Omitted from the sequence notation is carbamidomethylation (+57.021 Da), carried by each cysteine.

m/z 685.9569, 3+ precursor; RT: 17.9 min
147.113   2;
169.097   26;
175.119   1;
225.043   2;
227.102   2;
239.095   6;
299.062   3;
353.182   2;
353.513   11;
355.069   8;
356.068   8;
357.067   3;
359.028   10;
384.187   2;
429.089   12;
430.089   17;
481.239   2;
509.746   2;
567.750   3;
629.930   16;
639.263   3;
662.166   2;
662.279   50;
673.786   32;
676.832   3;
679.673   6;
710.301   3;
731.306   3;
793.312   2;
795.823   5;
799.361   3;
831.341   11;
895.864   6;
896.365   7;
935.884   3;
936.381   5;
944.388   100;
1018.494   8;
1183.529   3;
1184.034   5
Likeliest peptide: APPEAEDPDRGQPCNSCR (almost certain)
Molecular formula: C80H126N28O32S2 | Calculated mass: 2054.8534 Da | Precursor mass error: -2.2 ppm | Matched intensity: 71% | Taxon: Homo sapiens | Neutral mass: 2054.849 Da
Fragment ions:
147.113   2 [unassigned];
169.097   26 [b2];
175.119   1 [y1];
225.043   2 [unassigned];
227.102   2 [internal PE];
239.095   6 [unassigned];
299.062   3 [unassigned];
353.182   2 [unassigned];
353.513   11 [unassigned];
355.069   8 [unassigned];
356.068   8 [unassigned];
357.067   3 [unassigned];
359.028   10 [unassigned];
384.187   2 [unassigned];
429.089   12 [unassigned];
430.089   17 [unassigned];
481.239   2 [unassigned];
509.746   2 [unassigned];
567.750   3 [y9++];
629.930   16 [y16+++];
639.263   3 [internal PPEAED];
662.166   2 [unassigned];
662.279   50 [y17+++];
673.786   32 [y11++];
676.832   3 [unassigned];
679.673   6 [unassigned];
710.301   3 [b7];
731.306   3 [y12++];
793.312   2 [y6];
795.823   5 [y13++];
799.361   3 [unassigned];
831.341   11 [y14++];
895.864   6 [y15++];
896.365   7 [y15++ isotope];
935.884   3 [y16-NH3++];
936.381   5 [y16-NH3++ isotope];
944.388   100 [y16++];
1018.494   8 [unassigned];
1183.529   3 [unassigned];
1184.034   5 [unassigned]

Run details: Sampled organism(s): Homo sapiens. The sample: strain: U2OS; treatment: hydroxyurea; time: 24 h; extract: His10-SUMO-2 conjugate purification (denaturing). The digesting enzyme was trypsin. Fragmentation mode: HCD.